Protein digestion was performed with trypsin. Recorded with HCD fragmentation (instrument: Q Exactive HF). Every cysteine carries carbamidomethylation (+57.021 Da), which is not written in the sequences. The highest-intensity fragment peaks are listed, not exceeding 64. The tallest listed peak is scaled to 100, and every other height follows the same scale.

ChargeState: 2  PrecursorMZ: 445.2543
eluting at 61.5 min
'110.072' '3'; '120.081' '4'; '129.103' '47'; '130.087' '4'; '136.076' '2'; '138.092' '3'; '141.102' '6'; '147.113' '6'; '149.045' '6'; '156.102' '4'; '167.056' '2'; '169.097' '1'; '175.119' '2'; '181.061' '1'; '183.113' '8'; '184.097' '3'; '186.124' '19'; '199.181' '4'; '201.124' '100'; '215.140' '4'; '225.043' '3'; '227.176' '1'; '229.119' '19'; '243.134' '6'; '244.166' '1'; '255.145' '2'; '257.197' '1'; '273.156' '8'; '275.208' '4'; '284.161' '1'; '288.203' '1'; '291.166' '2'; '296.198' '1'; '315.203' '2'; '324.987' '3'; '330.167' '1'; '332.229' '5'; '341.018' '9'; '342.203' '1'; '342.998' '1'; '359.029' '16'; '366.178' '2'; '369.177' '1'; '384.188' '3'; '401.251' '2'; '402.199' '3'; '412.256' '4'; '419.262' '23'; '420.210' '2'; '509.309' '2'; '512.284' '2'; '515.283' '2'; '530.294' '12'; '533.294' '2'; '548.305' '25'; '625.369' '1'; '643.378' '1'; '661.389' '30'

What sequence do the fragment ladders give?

Precursor neutral mass is 888.494 Da (m/z 445.2543, charge state 2+).

We read the y series from the C-terminus, starting from water plus a proton (19.018):
y1 147.113: +128.095 = K
y2 275.208: +128.095 = K
y3 332.229: +57.021 = G
y4 419.262: +87.033 = S
y5 548.305: +129.043 = E
y6 661.389: +113.084 = L/I
How far from the last y ion to MH+? 228.11 = a gap that fits D + L/I, or E + V, or M + P (order open)

b fragments, read from the N-terminus, starting with one proton (1.007):
b2 229.119: +228.112 = a gap that fits D + L/I, or E + V, or M + P (order open)
b3 342.203: +113.084 = L/I

That gives [gap 228.112]LESGKK; these steps do not settle the rest. L is written for L/I.

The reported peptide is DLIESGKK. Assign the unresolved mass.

Gap 228.112 -> DL (228.111)
Calculated mass 888.492 Da; observed 888.494 Da.

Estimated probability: 0.99
Explained peaks: 129.103 is y1-H2O, 130.087 is y1-NH3, 147.113 is y1, 186.124 is internal GK, 199.181 is internal LI-CO, 201.124 is a2, 215.140 is internal IE-CO, 227.176 is internal LI, 229.119 is b2, 243.134 is internal IE, 255.145 is internal SGK-H2O, 257.197 is y2-H2O, 273.156 is internal SGK, 275.208 is y2, 315.203 is y3-NH3, 330.167 is internal IES, 332.229 is y3, 342.203 is b3, 401.251 is y4-H2O, 402.199 is internal ESGK, 419.262 is y4, 530.294 is y5-H2O, 548.305 is y5, 643.378 is y6-H2O, 661.389 is y6